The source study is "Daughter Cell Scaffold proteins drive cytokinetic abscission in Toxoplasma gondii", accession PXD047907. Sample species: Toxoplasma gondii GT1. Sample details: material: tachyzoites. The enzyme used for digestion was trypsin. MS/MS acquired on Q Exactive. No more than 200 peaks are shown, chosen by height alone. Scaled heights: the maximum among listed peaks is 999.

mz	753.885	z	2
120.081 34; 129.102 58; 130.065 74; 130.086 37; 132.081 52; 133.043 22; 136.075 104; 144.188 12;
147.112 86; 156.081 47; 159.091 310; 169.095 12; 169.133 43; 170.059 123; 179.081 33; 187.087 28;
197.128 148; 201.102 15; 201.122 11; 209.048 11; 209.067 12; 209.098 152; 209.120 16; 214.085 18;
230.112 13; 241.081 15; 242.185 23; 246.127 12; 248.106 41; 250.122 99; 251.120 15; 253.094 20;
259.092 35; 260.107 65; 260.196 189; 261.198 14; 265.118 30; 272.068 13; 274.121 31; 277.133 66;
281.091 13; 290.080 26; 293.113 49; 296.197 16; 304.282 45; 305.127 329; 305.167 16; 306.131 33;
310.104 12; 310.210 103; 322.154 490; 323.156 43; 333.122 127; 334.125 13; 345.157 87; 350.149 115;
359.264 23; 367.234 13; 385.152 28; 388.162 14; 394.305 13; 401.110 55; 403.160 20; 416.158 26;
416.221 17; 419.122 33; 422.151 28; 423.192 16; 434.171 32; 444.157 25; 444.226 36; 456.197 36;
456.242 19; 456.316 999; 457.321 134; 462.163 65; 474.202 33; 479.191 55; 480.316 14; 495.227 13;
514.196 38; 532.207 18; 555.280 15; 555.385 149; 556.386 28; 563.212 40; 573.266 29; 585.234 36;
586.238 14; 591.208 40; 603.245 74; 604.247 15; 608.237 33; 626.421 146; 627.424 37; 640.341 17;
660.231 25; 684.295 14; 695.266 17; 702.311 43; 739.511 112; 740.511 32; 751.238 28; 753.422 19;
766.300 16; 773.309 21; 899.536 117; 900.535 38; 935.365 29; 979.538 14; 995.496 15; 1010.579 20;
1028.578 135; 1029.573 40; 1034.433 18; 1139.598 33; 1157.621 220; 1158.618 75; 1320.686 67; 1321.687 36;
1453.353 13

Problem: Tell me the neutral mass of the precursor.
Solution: Multiplying (m/z − 1.00728) by 2 gives a neutral mass of 1505.755 Da.

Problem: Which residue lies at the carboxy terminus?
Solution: Lysine, i.e. K.

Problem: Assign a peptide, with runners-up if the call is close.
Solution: {"WYEEC(+57.02)LAVPVIK": "99%"}

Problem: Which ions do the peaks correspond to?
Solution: 129.102 y1-H2O; 130.086 y1-NH3; 133.043 immonium C(cam); 136.075 immonium Y; 147.112 y1; 159.091 immonium W; 169.133 internal VP-CO; 197.128 internal VP; 241.081 internal EE-H2O; 242.185 y2-H2O; 246.127 internal C(+57.02)L-CO; 259.092 internal EE; 260.196 y2; 261.198 y2 iso1; 265.118 internal YE-CO; 272.068 internal EC(+57.02)-H2O; 274.121 internal C(+57.02)L; 290.080 internal EC(+57.02); 293.113 internal YE; 296.197 internal VPV; 310.210 internal PVI; 322.154 a2; 323.156 a2 iso1; 345.157 internal C(+57.02)LA; 350.149 b2; 359.264 y3; 367.234 internal AVPV; 401.110 internal EEC(+57.02)-H2O; 419.122 internal EEC(+57.02); 422.151 internal YEE; 444.226 internal C(+57.02)LAV; 456.316 y4; 457.321 y4 iso1; 474.202 internal EC(+57.02)LA; 479.191 b3; 532.207 internal EEC(+57.02)L; 555.385 y5; 556.386 y5 iso1; 608.237 b4; 626.421 y6; 627.424 y6 iso1; 739.511 y7; 740.511 y7 iso1; 899.536 y8; 900.535 y8 iso1; 1028.578 y9; 1029.573 y9 iso1; 1157.621 y10; 1158.618 y10 iso1; 1320.686 y11; 1321.687 y11 iso1

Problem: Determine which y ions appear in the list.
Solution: y1, y2, y3, y4, y5, y6, y7, y8, y9, y10 and y11.

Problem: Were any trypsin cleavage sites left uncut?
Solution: No, none.

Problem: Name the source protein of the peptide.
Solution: proline--tRNA ligase (TGGT1_219850, S7V2A6), residues 514 to 525.

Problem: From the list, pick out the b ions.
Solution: b2, b3 and b4.